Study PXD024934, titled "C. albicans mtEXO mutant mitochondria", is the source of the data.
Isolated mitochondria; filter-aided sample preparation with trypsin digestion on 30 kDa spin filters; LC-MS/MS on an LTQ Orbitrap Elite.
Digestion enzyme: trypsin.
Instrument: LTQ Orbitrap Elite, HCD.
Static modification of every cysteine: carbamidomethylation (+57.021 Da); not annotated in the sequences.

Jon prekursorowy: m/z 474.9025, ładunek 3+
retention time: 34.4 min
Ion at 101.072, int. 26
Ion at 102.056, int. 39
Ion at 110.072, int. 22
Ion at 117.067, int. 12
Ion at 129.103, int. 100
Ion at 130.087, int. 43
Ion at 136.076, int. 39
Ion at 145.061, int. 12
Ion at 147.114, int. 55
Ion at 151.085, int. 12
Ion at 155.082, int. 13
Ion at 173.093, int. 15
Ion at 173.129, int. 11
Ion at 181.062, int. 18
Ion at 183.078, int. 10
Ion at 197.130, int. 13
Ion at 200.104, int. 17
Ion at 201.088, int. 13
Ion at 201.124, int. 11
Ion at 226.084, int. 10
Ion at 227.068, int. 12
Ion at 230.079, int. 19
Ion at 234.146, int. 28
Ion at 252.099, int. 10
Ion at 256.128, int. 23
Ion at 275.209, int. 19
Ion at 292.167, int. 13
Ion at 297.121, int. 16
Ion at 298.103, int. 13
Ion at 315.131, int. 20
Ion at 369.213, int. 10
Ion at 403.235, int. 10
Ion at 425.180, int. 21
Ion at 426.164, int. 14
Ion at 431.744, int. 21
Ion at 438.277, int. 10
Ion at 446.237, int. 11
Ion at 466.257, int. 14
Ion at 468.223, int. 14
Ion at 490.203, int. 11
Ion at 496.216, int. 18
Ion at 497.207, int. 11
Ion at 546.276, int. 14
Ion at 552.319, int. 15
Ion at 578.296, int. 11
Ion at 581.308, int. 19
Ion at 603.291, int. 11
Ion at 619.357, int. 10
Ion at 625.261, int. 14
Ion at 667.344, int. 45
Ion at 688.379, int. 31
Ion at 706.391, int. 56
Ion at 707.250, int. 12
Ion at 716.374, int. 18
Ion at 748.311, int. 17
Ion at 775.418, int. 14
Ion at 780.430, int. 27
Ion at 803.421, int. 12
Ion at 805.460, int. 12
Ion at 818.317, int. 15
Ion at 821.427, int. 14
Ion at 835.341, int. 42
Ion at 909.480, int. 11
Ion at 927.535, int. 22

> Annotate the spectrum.
129.103: y1-H2O | 147.114: y1 | 667.344: y5 | 130.087: y1-NH3 | 136.076: Y immonium | 102.056: E immonium | 780.430: y6 | 101.072: a1 | 425.180: b4-H2O | 315.131: b3 | 581.308: y10-H2O^2 | 275.209: y2 | 496.216: b5-H2O | 297.121: b3-H2O | 552.319: y4 | 426.164: b4-NH3 | 625.261: b6-H2O | 546.276: y9-NH3^2 | 298.103: b3-NH3 | 227.068: b2-NH3 | 446.237: y7-H2O^2 | 909.480: y7 | 497.207: b5-NH3 | 438.277: y3 | 226.084: b2-H2O

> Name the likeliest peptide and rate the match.
  QDAQAEIDNYKK - confident